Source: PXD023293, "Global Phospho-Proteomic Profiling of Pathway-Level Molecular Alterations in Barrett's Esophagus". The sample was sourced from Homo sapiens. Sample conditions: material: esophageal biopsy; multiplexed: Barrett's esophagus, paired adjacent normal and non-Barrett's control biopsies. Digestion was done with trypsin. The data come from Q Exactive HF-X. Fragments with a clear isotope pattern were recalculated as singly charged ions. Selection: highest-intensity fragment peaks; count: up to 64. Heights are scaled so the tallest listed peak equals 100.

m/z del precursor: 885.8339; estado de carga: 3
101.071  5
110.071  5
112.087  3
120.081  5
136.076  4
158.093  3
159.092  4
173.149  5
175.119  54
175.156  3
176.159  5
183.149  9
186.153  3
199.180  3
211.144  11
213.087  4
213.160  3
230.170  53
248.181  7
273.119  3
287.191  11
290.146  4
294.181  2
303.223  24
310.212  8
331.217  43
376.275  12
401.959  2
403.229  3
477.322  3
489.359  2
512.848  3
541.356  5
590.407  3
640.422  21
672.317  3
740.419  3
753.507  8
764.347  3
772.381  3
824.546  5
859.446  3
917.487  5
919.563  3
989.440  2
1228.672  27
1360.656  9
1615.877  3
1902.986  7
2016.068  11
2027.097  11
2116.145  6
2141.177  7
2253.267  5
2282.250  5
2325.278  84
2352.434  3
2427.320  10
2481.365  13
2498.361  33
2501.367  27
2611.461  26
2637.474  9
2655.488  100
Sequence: [TMT6plex]-TPLVLATQMSRPTIC[Carbamidomethyl]QLLIDR
Posterior probability: 99%
Runners-up: none
Modified residues: a TMT 6/10/11-plex tag on the N-terminus and carbamidomethylation on C15
Calculated mass: 2654.4815 Da
Error: -0.6 ppm
Explained intensity: 68%
Cleavages seen: 11 of 20
Organism: Homo sapiens
Residues whose order the peaks leave open: P2-L3, T7-R11, P12-I14, C15-Q16
Interpreted peaks: 2655.488 [precursor] | 2325.278 [y20] | 175.119 [y1] | 230.170 [whole tag] | 331.217 [b1] | 1228.672 [y10] | 303.223 [a1] | 640.422 [b4] | 2481.365 [b20] | 211.144 [int PL] | 2027.097 [b16] | 2016.068 [y17] | 183.149 [int PL-CO] | 753.507 [b5] | 310.212 [int PLV] | 1902.986 [y16] | 917.487 [y7] | 2253.267 [b18] | 541.356 [b3] | 824.546 [b6] | 101.071 [immonium Q] | 290.146 [y2] | 112.087 [immonium R-NH3] | 213.160 [int LV] | 403.229 [y3] | 158.093 [y1-NH3] | 273.119 [y2-NH3]